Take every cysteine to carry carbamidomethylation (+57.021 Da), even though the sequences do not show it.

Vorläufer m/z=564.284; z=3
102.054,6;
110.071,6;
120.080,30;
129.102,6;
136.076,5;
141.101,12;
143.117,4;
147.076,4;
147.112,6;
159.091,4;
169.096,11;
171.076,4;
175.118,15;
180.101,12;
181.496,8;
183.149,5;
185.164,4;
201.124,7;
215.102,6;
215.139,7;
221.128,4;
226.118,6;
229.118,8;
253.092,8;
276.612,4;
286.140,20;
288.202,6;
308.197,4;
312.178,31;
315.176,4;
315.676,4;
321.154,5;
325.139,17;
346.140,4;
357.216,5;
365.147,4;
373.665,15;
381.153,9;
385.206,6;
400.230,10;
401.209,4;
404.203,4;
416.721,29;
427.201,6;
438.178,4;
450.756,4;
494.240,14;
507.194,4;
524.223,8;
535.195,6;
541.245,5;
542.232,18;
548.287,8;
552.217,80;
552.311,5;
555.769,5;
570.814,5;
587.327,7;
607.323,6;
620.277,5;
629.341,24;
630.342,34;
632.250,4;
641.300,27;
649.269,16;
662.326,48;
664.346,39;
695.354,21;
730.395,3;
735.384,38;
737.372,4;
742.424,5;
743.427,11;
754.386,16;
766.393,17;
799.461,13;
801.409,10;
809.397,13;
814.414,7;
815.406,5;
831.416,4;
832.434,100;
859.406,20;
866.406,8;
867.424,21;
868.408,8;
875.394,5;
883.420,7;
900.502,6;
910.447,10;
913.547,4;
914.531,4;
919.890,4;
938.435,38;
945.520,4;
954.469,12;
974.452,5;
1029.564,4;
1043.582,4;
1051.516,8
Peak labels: y1 at 175.118 | y4 at 494.240 | y5 at 607.323 | y6 at 664.346 | y7 at 735.384 | y8 at 832.434 | y8++ at 416.721 | y9 at 945.520 | b2 at 253.092 | b3 at 381.153 | b4 at 438.178 | b5 at 552.217 | b5++ at 276.612 | b6 at 649.269 | b6++ at 325.139 | b7++ at 373.665 | b8 at 859.406 | y8-NH3 at 815.406 | b5-NH3 at 535.195 | b7-NH3++ at 365.147 | a5 at 524.223 | a8 at 831.416 | int PA-CO at 141.101 | int PA at 169.096 | int LT at 215.139 | int PAG at 226.118 | int PPL at 308.197 | imm. H at 110.071
Call: DHQGNPPLPAGLTMSR
Conf.: almost certain
Not ruled out: n/a
Elemental formula: C71H115N23O23S
Bonds covered: 12 of 15
Order not fixed by the main ion series: D1-H2, T13-S15

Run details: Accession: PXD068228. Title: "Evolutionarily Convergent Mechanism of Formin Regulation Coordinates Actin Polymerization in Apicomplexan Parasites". The biological material was derived from Toxoplasma gondii ME49. Bead-bound proteins boiled in reducing buffer, partly separated on 12% Bis-Tris gel, Coomassie-stained, excised, reduced, alkylated, trypsin-digested in gel; 2 h C18 nanoLC on Orbitrap Eclipse, data-dependent HCD MS2. Proteolysis: trypsin. The data come from Orbitrap Eclipse.